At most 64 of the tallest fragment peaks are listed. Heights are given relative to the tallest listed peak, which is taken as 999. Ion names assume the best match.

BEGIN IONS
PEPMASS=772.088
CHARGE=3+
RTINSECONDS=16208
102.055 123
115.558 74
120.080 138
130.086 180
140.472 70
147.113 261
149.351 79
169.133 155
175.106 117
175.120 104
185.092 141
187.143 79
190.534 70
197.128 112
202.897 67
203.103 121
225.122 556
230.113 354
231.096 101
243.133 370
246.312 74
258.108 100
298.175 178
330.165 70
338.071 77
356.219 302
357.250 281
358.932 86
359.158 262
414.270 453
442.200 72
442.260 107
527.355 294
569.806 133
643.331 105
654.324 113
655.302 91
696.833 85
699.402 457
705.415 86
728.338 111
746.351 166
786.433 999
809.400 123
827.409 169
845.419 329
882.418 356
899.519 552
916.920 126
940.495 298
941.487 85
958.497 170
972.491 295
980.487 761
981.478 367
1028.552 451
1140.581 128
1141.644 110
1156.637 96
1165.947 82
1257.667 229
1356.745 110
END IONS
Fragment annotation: 147.11 (y1 +K) | 357.25 (y3 +PL) | 414.27 (y4 +G) | 527.36 (y5 +L) | 699.40 (y7 +GD) | 786.43 (y8 +S) | 899.52 (y9 +I) | 1028.55 (y10 +E) | 1156.64 (y11 +Q) | 1257.67 (y12 +T) | 1356.75 (y13 +V) | 203.10 (b2 +TT) | 746.35 (b7) | 845.42 (b8 +V) | 958.50 (b9 +L) | 130.09 (y1-NH3) | 569.81 (y11-H2O²⁺) | 185.09 (b2-H2O) | 298.18 (b3-H2O) | 728.34 (b7-H2O) | 827.41 (b8-H2O) | 940.50 (b9-H2O) | 175.11 (a2) | 225.12 (internal EI-H2O) | 230.11 (internal TQ) | 231.10 (internal ET) | 243.13 (internal EI) | 258.11 (internal QE) | 330.17 (internal TEV) | 359.16 (internal TQE) | 102.06 (immonium E)
Peptide: TTIAETEVLVTQEISGDLGPLK (firm)
PTMs: none
Chemical formula: C101H172N24O37
Share of listed intensity explained: 64%
From protein: EH domain-binding protein 1-like protein 1 (EHBP1L1, Q8N3D4)
Neutral mass: 2313.242 Da
Stretches of unproven order: I3-E7, G16-D17, P20-L21

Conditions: The sample was sourced from Homo sapiens. The sample: fraction: 04. Enzyme: trypsin. Fragmentation: HCD.